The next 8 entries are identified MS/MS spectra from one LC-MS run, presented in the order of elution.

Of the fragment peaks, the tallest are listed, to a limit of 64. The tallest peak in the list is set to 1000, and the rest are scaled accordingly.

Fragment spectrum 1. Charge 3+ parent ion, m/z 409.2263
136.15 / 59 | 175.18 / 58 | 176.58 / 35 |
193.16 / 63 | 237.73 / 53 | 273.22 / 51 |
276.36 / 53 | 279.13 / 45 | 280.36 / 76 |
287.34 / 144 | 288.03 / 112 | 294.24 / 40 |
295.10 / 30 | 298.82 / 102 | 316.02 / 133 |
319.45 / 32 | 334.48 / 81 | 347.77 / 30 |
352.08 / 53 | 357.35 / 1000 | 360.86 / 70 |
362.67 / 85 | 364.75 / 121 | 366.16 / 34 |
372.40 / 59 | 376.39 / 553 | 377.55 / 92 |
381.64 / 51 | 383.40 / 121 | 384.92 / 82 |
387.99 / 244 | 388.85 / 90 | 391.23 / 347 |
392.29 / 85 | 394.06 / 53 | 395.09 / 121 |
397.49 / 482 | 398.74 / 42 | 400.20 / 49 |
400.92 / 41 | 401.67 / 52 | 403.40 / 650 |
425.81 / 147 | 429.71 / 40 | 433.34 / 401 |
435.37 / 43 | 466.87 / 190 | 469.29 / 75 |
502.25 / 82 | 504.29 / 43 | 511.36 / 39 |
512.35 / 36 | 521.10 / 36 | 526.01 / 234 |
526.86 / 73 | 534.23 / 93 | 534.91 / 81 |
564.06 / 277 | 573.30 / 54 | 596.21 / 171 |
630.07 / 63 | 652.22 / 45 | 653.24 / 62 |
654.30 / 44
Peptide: VGHAHAGYGK[+229.1629]
Probability: 99%
Annotation: 136.15 imm Y, 287.34 b6^2, 288.03 y6^3, 294.24 b3, 298.82 y3^2, 316.02 b7^2, 357.35 y8^3, 362.67 y5^2, 376.39 y1, 377.55 y1 13C, 397.49 b8^2, 403.40 p-18^3, 425.81 b9^2, 433.34 y2, 466.87 y7^2, 502.25 b5, 564.06 y9^2, 573.30 b6, 596.21 y3, 653.24 y4

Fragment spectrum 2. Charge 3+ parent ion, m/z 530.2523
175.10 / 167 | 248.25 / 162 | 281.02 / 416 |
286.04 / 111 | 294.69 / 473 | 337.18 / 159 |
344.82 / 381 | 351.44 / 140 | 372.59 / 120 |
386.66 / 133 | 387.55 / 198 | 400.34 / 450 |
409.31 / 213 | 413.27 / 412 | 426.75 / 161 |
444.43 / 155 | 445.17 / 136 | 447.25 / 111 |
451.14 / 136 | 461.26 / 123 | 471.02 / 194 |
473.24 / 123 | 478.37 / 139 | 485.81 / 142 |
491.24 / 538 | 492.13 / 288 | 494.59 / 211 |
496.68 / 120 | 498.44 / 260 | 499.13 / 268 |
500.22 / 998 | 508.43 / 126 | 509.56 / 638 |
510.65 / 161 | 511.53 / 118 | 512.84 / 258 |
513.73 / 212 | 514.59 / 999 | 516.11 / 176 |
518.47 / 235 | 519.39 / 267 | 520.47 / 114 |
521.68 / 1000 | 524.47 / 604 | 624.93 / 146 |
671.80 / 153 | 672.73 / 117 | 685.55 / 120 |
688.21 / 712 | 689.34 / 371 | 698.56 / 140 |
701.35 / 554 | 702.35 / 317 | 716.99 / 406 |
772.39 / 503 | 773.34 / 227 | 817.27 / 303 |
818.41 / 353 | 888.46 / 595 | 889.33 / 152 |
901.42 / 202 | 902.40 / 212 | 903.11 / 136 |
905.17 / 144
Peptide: [+229.1629]-C[+57.0215]TPLAQ[+0.9840]C[+57.0215]DTHR
Probability: 99%
Annotation: 175.10 y1, 344.82 y5^2, 386.66 b5^2, 409.31 y6^2, 413.27 y3, 445.17 y7^2, 451.14 b6^2, 473.24 b2-18, 491.24 b2, 524.47 p-18^3, 688.21 y5, 689.34 y5 13C, 701.35 b4, 702.35 b4 13C, 772.39 b5, 773.34 b5 13C, 817.27 y6, 888.46 y7, 889.33 y7 13C, 901.42 b6

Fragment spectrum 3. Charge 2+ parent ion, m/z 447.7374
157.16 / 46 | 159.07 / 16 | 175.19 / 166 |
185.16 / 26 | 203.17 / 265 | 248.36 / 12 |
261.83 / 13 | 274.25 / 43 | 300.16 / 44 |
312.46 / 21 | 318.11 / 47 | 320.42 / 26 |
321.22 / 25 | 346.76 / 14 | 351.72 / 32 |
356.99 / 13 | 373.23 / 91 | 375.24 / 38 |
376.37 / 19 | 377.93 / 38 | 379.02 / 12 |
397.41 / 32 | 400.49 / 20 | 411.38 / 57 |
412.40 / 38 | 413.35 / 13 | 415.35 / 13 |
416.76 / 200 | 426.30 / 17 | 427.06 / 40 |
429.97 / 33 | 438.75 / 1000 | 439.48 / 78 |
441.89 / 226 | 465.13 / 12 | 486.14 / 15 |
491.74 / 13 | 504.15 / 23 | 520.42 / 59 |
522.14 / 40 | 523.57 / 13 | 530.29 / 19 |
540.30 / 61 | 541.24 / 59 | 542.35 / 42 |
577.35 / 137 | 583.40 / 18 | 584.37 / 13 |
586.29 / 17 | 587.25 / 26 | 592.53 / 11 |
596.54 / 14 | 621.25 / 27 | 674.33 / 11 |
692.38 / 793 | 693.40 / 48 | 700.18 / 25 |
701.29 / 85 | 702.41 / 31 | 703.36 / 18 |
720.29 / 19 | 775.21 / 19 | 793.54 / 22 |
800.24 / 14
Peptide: TTDGFVVR
Probability: 99%
Annotation: 157.16 y1-18, 175.19 y1, 185.16 b2-18, 203.17 b2, 274.25 y2, 300.16 b3-18, 318.11 b3, 373.23 y3, 375.24 b4, 438.75 p-18^2, 504.15 b5-18, 520.42 y4, 522.14 b5, 577.35 y5, 621.25 b6, 692.38 y6, 693.40 y6 13C, 793.54 y7

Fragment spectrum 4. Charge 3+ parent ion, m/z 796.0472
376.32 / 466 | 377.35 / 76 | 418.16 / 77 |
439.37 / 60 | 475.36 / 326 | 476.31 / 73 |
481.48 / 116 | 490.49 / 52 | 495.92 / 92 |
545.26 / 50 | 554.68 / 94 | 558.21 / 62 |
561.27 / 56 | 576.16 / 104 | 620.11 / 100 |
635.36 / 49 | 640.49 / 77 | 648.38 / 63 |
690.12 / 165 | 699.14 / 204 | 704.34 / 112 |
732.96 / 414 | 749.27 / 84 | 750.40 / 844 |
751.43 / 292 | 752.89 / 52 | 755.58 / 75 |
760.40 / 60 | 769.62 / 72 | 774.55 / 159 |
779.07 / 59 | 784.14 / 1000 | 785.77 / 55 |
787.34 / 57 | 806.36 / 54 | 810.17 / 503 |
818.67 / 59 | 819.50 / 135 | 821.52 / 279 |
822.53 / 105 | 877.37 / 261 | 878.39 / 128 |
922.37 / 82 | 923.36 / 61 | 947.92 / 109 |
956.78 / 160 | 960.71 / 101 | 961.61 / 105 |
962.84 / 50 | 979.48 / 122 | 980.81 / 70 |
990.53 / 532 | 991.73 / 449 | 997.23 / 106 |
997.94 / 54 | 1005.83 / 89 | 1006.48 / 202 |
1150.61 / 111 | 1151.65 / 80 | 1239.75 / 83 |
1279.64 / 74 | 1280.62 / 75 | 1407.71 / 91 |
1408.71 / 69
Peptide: [+229.1629]-ESDSTGAIC[+57.0215]EQGTAN[+0.9840]C[+57.0215]VK[+229.1629]
Probability: 99%
Annotation: 376.32 y1, 377.35 y1 13C, 475.36 y2, 476.31 y2 13C, 490.49 y7^2, 495.92 b8^2, 561.27 b3, 576.16 b9^2, 635.36 y3, 640.49 b10^2, 648.38 b4, 699.14 y10^2, 704.34 b11^2, 732.96 b12^2, 749.27 b5, 750.40 y4, 751.43 y4 13C, 755.58 y11^2, 774.55 b13-18^2, 806.36 b6, 810.17 b14-18^2, 819.50 y13^2, 821.52 y5, 822.53 y5 13C, 877.37 b7, 878.39 b7 13C, 922.37 y6, 923.36 y6 13C, 956.78 b16^2, 961.61 y7-18, 979.48 y7, 990.53 b8, 997.23 b17-18^2, 1150.61 b9, 1151.65 b9 13C, 1279.64 b10, 1280.62 b10 13C, 1407.71 b11, 1408.71 b11 13C

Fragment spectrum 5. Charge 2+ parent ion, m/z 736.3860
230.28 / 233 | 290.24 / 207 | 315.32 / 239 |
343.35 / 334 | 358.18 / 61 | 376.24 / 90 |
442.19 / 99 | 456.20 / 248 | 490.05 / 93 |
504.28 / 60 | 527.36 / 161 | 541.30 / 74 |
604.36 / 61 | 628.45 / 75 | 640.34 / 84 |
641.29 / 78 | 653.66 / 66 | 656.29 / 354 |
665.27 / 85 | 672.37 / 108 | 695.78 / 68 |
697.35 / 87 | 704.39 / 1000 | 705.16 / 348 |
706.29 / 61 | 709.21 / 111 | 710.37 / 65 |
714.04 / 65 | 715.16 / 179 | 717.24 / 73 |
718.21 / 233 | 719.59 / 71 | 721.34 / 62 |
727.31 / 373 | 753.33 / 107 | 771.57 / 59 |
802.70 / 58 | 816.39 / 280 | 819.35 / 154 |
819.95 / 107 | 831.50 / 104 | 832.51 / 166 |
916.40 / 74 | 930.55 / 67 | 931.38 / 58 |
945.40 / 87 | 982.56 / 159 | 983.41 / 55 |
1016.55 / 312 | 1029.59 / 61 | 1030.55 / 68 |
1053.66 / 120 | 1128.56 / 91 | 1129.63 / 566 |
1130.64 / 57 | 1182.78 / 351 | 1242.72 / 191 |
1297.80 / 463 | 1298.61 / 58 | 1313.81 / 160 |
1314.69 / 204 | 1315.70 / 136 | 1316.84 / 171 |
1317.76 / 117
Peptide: [+229.1629]-IIAEYYAQ[+0.9840]DR
Probability: 99%
Annotation: 290.24 y2, 315.32 a1, 343.35 b1, 456.20 b2, 490.05 y4, 527.36 b3, 628.45 a4, 656.29 b4, 727.31 p-18^2, 816.39 y6, 819.35 b5, 945.40 y7, 982.56 b6, 983.41 b6 13C, 1016.55 y8, 1053.66 b7, 1129.63 y9, 1130.64 y9 13C, 1182.78 b8, 1297.80 b9, 1298.61 b9 13C

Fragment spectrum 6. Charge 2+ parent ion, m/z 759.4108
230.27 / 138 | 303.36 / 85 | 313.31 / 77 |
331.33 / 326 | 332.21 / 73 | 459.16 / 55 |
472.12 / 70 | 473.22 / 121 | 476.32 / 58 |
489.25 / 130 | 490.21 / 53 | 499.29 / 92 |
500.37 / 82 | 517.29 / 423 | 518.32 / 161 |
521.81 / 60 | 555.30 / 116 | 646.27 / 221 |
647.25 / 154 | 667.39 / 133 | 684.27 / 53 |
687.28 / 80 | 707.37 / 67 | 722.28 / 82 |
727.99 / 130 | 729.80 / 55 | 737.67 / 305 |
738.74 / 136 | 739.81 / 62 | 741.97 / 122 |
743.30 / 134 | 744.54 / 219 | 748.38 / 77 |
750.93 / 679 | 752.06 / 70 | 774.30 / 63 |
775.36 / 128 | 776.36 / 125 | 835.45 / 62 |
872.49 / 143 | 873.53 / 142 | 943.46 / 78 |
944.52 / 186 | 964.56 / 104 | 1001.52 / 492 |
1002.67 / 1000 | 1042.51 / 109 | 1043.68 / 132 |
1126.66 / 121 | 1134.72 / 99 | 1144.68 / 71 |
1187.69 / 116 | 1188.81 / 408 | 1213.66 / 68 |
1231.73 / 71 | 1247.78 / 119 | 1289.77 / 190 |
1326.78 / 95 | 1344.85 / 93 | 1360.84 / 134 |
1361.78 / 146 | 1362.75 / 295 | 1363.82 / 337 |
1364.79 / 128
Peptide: [+229.1629]-TWPQ[+0.9840]EAVTSIR
Probability: 98%
Annotation: 303.36 a1, 331.33 b1, 459.16 y4-17, 476.32 y4, 489.25 a2, 499.29 b2-18, 517.29 b2, 518.32 b2 13C, 646.27 y6, 743.30 b4, 775.36 y7, 872.49 b5, 943.46 b6, 1001.52 y9, 1042.51 b7, 1126.66 b8-17, 1187.69 y10, 1213.66 b9-17, 1326.78 b10-17

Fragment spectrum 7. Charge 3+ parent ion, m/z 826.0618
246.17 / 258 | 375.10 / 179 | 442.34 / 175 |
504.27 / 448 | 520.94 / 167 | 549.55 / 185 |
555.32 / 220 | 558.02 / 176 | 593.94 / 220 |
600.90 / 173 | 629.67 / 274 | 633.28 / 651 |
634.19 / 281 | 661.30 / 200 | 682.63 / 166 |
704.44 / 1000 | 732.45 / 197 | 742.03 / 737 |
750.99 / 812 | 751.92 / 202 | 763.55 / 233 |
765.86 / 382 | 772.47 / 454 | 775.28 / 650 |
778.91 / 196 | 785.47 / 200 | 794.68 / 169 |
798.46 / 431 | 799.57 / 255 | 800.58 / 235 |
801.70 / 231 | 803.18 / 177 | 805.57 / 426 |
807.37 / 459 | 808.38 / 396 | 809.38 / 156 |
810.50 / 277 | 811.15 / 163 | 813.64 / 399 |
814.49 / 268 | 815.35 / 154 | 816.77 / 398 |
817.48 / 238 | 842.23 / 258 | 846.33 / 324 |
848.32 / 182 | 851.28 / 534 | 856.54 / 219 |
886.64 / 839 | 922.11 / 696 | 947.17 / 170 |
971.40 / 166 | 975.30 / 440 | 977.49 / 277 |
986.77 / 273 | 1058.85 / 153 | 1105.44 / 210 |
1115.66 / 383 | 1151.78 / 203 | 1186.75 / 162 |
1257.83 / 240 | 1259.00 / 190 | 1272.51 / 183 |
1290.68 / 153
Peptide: [+229.1629]-LVLDEGDSGAANEEAAAEEEAR with an M+1 precursor
Probability: 99%
Annotation: 246.17 y2, 375.10 y3, 442.34 b2, 504.27 y4, 555.32 b3, 629.67 b11^2, 633.28 y5, 634.19 y5 13C, 704.44 y6, 742.03 b13-18^2, 750.99 b13^2, 775.28 y7, 810.50 y16^2, 846.33 y8, 851.28 b15^2, 856.54 b6, 886.64 b16^2, 922.11 b17^2, 971.40 b7, 975.30 y9, 977.49 b18-18^2, 986.77 b18^2, 1115.66 b9 or b20^2, 1186.75 b10, 1257.83 b11, 1259.00 b11 13C

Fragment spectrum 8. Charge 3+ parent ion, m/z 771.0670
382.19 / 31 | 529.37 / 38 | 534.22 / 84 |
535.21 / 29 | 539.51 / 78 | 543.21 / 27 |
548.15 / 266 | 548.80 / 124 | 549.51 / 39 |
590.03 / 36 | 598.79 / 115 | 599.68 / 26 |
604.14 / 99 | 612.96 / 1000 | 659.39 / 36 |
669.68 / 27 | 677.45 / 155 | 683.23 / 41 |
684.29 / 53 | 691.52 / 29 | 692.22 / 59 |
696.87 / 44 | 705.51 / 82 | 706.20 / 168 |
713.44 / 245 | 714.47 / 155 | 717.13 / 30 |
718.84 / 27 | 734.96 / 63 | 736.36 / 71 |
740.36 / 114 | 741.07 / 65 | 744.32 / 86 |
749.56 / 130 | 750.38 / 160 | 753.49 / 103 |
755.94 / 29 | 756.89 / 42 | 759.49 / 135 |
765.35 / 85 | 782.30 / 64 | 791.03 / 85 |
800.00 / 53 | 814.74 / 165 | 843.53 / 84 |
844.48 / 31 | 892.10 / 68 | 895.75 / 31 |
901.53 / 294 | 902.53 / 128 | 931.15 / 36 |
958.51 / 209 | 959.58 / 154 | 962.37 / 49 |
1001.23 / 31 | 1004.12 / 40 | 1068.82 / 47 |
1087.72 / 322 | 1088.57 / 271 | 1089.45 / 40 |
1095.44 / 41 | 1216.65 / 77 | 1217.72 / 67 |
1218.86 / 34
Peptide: [+229.1629]-GLETNVDHEWSTPLNTIR
Probability: 99%
Annotation: 529.37 b3, 612.96 b9^2, 677.45 y11^2, 706.20 b10^2, 713.44 y6, 734.96 y12^2, 740.36 b11-18^2, 744.32 b5, 749.56 b11^2, 765.35 p-18^3, 791.03 b12-18^2, 800.00 b12^2, 843.53 b6, 844.48 b6 13C, 892.10 y15^2, 901.53 y8, 902.53 y8 13C, 958.51 b7, 959.58 b7 13C, 1087.72 y9, 1088.57 y9 13C, 1216.65 y10, 1217.72 y10 13C

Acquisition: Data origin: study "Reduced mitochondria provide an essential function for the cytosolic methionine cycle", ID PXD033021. Organism(s): Paratrimastix pyriformis. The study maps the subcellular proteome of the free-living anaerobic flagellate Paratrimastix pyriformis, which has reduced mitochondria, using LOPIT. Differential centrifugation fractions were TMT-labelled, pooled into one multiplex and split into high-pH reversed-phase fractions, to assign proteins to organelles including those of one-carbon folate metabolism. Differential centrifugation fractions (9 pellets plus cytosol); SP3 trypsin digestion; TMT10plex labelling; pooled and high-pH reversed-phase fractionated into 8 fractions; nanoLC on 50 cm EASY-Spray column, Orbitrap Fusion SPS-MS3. Sample conditions: material: cells; tmt channels: differential centrifugation subcellular fractions (LOPIT). Enzyme used for proteolysis: trypsin. Instrument: Orbitrap Fusion, CID. The fragment scans are low resolution (about ±0.5 m/z).